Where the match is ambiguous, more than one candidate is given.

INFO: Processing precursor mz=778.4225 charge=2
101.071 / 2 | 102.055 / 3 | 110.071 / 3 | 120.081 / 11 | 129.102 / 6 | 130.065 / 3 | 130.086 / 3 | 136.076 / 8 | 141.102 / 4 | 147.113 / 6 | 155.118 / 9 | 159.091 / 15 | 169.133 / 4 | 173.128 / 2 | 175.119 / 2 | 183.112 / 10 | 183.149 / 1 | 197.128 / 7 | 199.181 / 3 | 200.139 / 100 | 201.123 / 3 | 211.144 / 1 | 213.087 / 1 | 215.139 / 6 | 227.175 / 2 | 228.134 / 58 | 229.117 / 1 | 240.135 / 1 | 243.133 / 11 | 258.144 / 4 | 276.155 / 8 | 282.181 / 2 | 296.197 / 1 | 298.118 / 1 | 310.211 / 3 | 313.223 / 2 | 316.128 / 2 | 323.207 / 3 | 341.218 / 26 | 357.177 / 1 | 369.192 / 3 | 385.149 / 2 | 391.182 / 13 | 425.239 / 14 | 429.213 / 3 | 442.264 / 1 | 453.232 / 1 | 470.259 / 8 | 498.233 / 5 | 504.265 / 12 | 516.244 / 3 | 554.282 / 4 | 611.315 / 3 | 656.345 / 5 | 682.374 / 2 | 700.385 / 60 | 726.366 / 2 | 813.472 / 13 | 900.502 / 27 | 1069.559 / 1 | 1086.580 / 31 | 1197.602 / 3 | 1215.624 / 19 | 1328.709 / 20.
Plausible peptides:
  NILEWSLPVIDEK	0.99
PTMs: none; Molecular formula: C72H114N16O22; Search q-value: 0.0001; Source protein: Coatomer subunit delta (arcn1b, Q7ZU89); Protein positions: 437-449; Organism: Danio rerio
Annotated peaks: 102.055 imm(E), 129.102 y1-H2O, 130.086 y1-NH3, 147.113 y1, 159.091 imm(W), 169.133 internal-PV-CO, 173.128 internal-SL-CO, 183.112 internal-SL-H2O, 183.149 internal-LP-CO, 197.128 internal-PV, 199.181 internal-IL-CO, 200.139 a2, 201.123 internal-SL, 211.144 internal-LP, 215.139 internal-LE-CO, 227.175 internal-IL, 228.134 b2, 229.117 internal-ID, 243.133 internal-LE, 258.144 y2-H2O, 276.155 y2, 298.118 internal-EW-H2O, 310.211 internal-LPV, 313.223 a3, 316.128 internal-EW, 323.207 b3-H2O, 341.218 b3, 391.182 y3, 425.239 internal-PVID, 429.213 internal-LEW, 442.264 a4, 453.232 b4-NH3, 470.259 b4, 504.265 y4, 516.244 internal-LEWS, 554.282 internal-PVIDE, 656.345 b5, 682.374 y6-H2O, 700.385 y6, 813.472 y7, 900.502 y8, 1069.559 y9-NH3, 1086.580 y9, 1215.624 y10, 1328.709 y11

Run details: Source organism: Danio rerio. Conditions of this sample: material: larval heads. The digesting enzyme was trypsin. Acquisition was done on Q Exactive. Fragment peaks have been charge-reduced to 1+ wherever their charge could be determined.